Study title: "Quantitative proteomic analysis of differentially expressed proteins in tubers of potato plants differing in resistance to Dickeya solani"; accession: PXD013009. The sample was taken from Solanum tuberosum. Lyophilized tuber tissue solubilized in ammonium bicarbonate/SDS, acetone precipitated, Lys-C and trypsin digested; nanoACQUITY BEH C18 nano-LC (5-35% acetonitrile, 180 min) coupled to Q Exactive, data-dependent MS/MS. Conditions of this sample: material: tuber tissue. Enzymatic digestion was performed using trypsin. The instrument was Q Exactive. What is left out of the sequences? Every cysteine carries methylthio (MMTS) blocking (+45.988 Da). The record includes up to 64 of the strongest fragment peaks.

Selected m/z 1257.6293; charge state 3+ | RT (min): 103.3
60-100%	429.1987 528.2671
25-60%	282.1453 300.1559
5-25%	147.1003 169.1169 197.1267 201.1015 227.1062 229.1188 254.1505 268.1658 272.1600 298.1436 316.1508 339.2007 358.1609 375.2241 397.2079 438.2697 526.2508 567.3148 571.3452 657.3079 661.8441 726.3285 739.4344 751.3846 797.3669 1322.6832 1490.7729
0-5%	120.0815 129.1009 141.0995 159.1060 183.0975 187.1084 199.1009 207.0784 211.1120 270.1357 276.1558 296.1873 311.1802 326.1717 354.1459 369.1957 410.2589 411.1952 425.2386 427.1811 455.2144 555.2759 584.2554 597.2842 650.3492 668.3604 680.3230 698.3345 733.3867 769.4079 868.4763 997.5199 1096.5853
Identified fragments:
276.16	y_2 +EK
375.22	y_3 +V
571.35	y_5 +PV
739.43	y_7 +PA
868.48	y_8 +E
997.52	y_9 +E
1096.59	y_10 +V
1322.68	y_12 +PE
661.84	y_12++
1490.77	y_14 +PA
300.16	b_3 +(+42.01)-ASV
429.20	b_4 +E
528.27	b_5 +V
657.31	b_6 +E
129.10	y_1-H2O
282.15	b_3-H2O
726.33	b_7-H2O
797.37	b_8-H2O
272.16	a_3
187.11	internal SV
197.13	internal PV
229.12	internal VE
268.17	internal APV
316.15	internal SVE
326.17	internal PEV
339.20	internal APVA
358.16	internal EVE
397.21	internal PAEV
425.24	internal PVVE
427.18	internal EEPA
438.27	internal PVAAV
455.21	internal PEVE
526.25	internal PAEVE
567.31	internal PVAAVE
584.26	internal PEVEE
597.28	internal PAEVEA
Proposed peptide: (+42.01)-ASVEVESAPVAAVETTPAEVEATPAPEVEEPAPVVEK [highly likely, 90%]
Modifications: acetylation on the N-terminus
Calculated mass: 3769.8673 Da
Error: -0.3 ppm
Matched intensity: 78%
Bonds covered: 13 of 36
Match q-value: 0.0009
Protein's organism: Solanum tuberosum
Measured neutral mass: 3769.866 Da
Residues whose order the peaks leave open: A1-V3, S7-T23, P24-A25, P26-E27, P31-A32, P33-V34, E36-K37